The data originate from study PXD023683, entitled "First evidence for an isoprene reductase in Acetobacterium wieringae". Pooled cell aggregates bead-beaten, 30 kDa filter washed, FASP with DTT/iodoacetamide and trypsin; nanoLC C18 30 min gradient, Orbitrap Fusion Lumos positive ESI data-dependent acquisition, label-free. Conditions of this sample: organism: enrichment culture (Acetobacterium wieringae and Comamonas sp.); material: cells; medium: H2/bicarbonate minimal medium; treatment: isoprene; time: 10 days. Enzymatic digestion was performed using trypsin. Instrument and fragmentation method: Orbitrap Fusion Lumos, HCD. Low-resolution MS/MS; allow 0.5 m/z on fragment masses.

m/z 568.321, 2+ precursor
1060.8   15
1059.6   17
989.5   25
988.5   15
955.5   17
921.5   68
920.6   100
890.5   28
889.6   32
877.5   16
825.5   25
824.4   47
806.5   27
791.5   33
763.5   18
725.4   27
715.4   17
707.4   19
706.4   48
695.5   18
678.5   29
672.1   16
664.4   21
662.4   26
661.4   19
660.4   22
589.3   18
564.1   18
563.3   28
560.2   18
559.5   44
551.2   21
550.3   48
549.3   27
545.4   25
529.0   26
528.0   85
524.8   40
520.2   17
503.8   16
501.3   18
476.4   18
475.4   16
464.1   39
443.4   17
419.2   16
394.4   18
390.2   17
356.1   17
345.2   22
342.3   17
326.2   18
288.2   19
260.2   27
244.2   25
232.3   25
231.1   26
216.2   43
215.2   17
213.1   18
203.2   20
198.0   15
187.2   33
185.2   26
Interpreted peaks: 260.2 (y2), 464.1 (y4), 563.3 (y5), 662.4 (y6), 791.5 (y7), 920.6 (y8), 524.8 (y9 2+), 216.2 (b2), 345.2 (b3), 989.5 (b9), 390.2 (y3-NH3), 559.5 (parent-H2O 2+), 921.5 (y8 isotope)
Interpretation: SKEEVVGFLK (99%)
PTMs: none; Chemical formula: C52H86N12O16; Theoretical neutral mass: 1134.6285 Da; Backbone bonds with an ion: 8 of 9; Residues whose order the peaks leave open: G7-F8